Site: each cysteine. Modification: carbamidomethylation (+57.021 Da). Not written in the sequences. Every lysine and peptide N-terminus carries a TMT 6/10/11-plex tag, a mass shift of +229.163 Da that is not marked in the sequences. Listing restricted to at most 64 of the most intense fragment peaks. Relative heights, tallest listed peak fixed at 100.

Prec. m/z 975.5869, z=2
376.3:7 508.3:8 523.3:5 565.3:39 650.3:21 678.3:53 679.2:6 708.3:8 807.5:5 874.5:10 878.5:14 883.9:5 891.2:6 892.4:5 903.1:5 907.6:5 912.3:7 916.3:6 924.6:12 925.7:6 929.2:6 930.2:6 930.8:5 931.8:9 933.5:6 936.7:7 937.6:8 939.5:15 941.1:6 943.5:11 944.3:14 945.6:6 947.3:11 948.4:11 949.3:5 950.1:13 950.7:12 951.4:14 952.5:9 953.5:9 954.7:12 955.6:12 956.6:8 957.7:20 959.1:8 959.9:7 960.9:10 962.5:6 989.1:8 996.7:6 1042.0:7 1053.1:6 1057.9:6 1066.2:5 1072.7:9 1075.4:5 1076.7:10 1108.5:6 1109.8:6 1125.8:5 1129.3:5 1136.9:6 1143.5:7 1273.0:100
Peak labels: 1273.0 y10, 678.3 b4, 565.3 b3, 650.3 a4, 878.5 y6, 874.5 b6, 1076.7 y8, 1072.7 b8, 508.3 b2, 376.3 y1, 945.6 a7, 679.2 b4 isotope, 523.3 y2, 807.5 y5
Possible identities:
* MFGIPVVVAVNAFK, probability 0.99
Formula: C88[13C]8H154N18[15N]2O20S
Mass error: +0.7 ppm
Bond coverage: 8 of 13
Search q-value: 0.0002
Protein: C-1-tetrahydrofolate synthase, cytoplasmic (MTHFD1, P11586)
Organism: Homo sapiens
Neutral mass: 1949.159 Da

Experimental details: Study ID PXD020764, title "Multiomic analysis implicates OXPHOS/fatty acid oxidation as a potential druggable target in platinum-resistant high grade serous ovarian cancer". Species sampled: Homo sapiens. Cell lysates digested, acetyl-lysine peptides enriched with an antibody, TMT-10plex labelled with a pooled bridge channel, analysed by LC-MS/MS on an Orbitrap Fusion. The sample: material: cells; health: high grade serous ovarian cancer; extract: acetyl-lysine peptide enrichment (acetylome); multiplexed conditions: cell line pairs (platinum-sensitive and resistant), carboplatin 8 h, 24 h or vehicle, plus bridge channel. The protease used was trypsin. Acquired on Orbitrap Fusion with CID. Fragment tolerance: 0.5 m/z.